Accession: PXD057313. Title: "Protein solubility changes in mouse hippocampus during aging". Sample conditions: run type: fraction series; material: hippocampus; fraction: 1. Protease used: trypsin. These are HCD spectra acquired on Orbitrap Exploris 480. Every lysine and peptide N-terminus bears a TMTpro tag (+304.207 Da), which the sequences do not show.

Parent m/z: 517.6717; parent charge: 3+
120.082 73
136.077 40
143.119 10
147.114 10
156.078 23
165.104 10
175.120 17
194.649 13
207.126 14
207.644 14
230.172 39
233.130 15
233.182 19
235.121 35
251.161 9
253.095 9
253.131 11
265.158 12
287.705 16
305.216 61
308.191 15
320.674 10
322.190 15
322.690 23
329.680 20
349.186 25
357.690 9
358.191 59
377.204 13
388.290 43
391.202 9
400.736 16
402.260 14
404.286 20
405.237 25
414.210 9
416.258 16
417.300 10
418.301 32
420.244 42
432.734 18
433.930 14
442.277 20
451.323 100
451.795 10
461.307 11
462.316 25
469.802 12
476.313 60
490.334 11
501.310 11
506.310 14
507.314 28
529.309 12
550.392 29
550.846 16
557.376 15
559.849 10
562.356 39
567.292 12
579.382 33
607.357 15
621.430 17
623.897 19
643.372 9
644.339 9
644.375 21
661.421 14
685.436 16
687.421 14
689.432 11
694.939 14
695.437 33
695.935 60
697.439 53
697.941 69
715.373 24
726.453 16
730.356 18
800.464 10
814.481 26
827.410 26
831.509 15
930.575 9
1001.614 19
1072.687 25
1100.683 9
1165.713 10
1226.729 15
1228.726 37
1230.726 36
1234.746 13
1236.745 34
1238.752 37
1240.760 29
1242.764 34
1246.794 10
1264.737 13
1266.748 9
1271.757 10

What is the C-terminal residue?
Lysine, symbol K.

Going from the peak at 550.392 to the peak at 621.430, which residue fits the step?
The difference is 71.038, which corresponds to alanine (A), residue mass 71.037.

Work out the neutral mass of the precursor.
The value is 1549.993 Da, the product of (m/z − 1.00728) and 3.

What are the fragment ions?
b2(2+) = 287.705; tag ion = 305.216; b4(2+) = 416.258; b1 = 418.301; y1 = 451.323; b6(2+) = 501.310; y2 = 550.392; b7(2+) = 550.846; b2-NH3 = 557.376; y3 = 621.430; b3-NH3 = 685.436; b4-NH3 = 814.481; b4 = 831.509; b5 = 930.575; b6 = 1001.614; a7 = 1072.687; b7 = 1100.683

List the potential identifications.
LRQEVAVK
Reliability: near certain
Not ruled out: none close